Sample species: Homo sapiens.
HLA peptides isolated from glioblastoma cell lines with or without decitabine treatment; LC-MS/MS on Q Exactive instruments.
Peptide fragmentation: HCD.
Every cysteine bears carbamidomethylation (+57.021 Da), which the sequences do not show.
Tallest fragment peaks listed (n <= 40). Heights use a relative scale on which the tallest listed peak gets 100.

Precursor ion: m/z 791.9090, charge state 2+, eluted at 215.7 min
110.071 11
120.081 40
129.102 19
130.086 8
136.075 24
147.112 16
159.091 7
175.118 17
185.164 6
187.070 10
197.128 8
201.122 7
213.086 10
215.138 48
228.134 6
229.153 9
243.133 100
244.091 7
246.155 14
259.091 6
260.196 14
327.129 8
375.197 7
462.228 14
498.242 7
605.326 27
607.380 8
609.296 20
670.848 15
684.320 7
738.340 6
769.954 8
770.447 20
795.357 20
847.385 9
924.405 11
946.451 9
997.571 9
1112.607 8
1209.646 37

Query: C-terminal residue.
K (lysine).

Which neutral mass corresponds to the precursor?
Mass (neutral) 1581.803 Da, computed as (m/z − 1.00728) × 2.

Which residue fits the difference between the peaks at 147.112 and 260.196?
Gap of 113.084 observed, consistent with residue mass 113.084 for leucine or isoleucine (L/I).

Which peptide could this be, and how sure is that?
LEMPDNLYTFVLK
P(correct): 0.99
Alternatives: none

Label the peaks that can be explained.
243.13	b2
215.14	a2
120.08	immonium F
1209.65	y10
605.33	y10^2
136.08	immonium Y
770.45	y6
129.10	y1-H2O
147.11	y1
670.85	y11^2
260.20	y2
213.09	int. PD
997.57	y8
607.38	y5
327.13	int. PDN
130.09	y1-NH3
228.13	int. NL

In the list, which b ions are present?
b2.

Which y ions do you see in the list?
y1, y2, y5, y6, y8, y10 and y11.